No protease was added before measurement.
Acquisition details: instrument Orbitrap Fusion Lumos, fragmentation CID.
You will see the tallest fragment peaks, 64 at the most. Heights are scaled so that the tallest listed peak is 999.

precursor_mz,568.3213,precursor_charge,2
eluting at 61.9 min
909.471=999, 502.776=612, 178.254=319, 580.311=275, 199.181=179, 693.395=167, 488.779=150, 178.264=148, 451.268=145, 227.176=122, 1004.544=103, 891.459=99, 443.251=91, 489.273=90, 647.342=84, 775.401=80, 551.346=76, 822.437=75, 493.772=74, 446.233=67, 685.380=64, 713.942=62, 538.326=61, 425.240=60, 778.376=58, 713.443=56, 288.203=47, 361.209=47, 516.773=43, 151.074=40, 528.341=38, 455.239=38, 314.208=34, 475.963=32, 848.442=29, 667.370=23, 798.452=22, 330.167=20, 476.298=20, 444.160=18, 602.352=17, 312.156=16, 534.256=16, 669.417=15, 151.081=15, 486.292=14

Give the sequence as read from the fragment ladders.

The neutral mass calculated from the precursor m/z 568.3213 and charge 2+ is 1134.628 Da.

y-ion series, C-terminus onward, starting at 19.018 (water plus a proton):
y2 288.203: +269.185 = possibly L/I + R
y3 451.268: +163.065 = Y
y4 580.311: +129.043 = E
y5 693.395: +113.084 = L/I
y6 822.437: +129.042 = E
y7 909.471: +87.034 = S
Gap from the last y ion to MH+: 226.16 = possibly L/I + L/I

The b series goes from the N-terminus, and its starting value is a proton (1.007):
b2 227.176: +226.169 = possibly L/I + L/I
b3 314.208: +87.032 = S
b4 443.251: +129.043 = E
b6 685.380: +242.129 = possibly E + L/I, or K + N
b7 848.442: +163.062 = Y
b8 1004.544: +156.102 = R
From: last b ion; to: whole peptide (MH+ - H2O); difference: 113.08 = L/I

The steps fix <226.169>SELEYRL, where a mass stands for residues that they leave open. Leu and Ile weigh the same, so both are written L.

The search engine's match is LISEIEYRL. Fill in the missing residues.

The gap of 226.169 is LI, calculated 226.168.
Calculated mass 1134.628 Da; observed 1134.628 Da.

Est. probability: 99%
Matched peaks: a2 (199.181); b2 (227.176); y2 (288.203); int. ISE-18 (312.156); b3 (314.208); int. ISE (330.167); b4-18 (425.240); b4 (443.251); y7-18(2+) (446.233); y3 (451.268); y7(2+) (455.239); b8-18(2+) (493.772); b8(2+) (502.776); b5-18 (538.326); y4 (580.311); b6-18 (667.370); b6 (685.380); y5 (693.395); y6 (822.437); b7 (848.442); y7-18 (891.459); y7 (909.471); b8 (1004.544)